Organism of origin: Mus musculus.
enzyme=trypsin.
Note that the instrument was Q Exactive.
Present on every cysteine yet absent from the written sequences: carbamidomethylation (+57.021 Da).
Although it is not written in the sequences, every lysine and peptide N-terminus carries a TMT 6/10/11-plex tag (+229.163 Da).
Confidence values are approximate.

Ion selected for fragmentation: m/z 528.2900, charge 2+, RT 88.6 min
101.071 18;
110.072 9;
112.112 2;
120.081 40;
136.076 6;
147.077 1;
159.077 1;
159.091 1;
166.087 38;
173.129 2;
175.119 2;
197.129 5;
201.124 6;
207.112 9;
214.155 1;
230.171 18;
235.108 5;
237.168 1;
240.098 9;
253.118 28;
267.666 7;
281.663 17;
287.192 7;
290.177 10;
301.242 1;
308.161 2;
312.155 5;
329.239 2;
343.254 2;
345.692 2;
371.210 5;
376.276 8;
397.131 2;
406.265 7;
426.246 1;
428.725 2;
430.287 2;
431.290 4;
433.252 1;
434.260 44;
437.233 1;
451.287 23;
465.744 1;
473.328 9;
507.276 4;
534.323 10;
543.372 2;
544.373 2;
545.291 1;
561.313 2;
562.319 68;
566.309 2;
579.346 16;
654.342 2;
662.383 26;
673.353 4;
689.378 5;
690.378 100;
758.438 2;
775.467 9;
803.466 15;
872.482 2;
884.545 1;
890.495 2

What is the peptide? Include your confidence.
GFQQISF - 99%

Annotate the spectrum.
y1 (166.087) | y2 (253.118) | b1 (287.192) | b2 (434.260) | b3 (562.319) | b4 (690.378) | b5 (803.466) | b6 (890.495) | y2-18 (235.108) | b3-17 (545.291) | b4-17 (673.353) | b6-18 (872.482) | a2 (406.265) | a3 (534.323) | a4 (662.383) | a5 (775.467) | int(IS-28) (173.129) | int(IS) (201.124) | immonium Q (101.071) | immonium F (120.081) | intact tag (230.171)

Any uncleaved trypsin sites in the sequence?
Zero.